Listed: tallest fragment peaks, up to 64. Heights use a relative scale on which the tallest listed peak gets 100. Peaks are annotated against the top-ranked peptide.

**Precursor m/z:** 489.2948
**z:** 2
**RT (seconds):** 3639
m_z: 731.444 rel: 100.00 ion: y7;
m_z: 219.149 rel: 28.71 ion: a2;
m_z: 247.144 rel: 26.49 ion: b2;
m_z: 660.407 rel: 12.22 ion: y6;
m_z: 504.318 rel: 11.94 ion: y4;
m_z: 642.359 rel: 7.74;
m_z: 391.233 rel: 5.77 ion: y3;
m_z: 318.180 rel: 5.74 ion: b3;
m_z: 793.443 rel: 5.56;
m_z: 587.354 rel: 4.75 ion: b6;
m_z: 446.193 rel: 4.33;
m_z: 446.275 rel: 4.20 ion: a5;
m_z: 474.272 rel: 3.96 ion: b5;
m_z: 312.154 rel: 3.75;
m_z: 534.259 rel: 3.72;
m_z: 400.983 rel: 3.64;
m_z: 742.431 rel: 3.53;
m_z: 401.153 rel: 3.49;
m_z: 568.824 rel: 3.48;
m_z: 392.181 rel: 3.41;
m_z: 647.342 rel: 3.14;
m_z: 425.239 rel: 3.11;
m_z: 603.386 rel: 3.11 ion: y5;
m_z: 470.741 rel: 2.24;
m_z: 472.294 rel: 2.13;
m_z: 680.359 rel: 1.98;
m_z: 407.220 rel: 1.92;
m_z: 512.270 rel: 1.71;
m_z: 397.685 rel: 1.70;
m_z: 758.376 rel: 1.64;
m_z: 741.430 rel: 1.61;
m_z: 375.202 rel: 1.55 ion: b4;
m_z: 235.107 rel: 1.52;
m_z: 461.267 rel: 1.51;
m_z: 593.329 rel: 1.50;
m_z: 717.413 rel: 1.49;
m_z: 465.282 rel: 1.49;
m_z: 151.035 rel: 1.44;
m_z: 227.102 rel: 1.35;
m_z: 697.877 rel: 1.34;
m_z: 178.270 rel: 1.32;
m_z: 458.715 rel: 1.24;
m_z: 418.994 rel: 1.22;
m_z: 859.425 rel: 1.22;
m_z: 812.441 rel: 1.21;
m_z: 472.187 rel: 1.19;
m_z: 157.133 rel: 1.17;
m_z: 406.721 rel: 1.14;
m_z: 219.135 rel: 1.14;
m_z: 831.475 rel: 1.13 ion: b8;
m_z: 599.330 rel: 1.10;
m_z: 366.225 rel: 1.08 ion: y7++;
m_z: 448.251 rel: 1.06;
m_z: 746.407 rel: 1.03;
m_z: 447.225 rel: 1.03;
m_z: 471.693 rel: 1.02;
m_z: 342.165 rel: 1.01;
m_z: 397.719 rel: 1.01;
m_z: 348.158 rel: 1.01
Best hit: FVAGVLPFK
How sure: secure
Also possible: -
Theoretical neutral mass: 976.5746 Da
Share of listed intensity explained: 69%
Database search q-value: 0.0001
Measured neutral mass: 976.575 Da

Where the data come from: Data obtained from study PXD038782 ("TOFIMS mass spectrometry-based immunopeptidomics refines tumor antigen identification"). The sample derives from Homo sapiens. Sample conditions: extract: HLA ligand immunoaffinity purification; method: Orbitrap Fusion Lumos DDA. Take into account that no protease digestion was applied to these peptides. Precursors were fragmented using CID.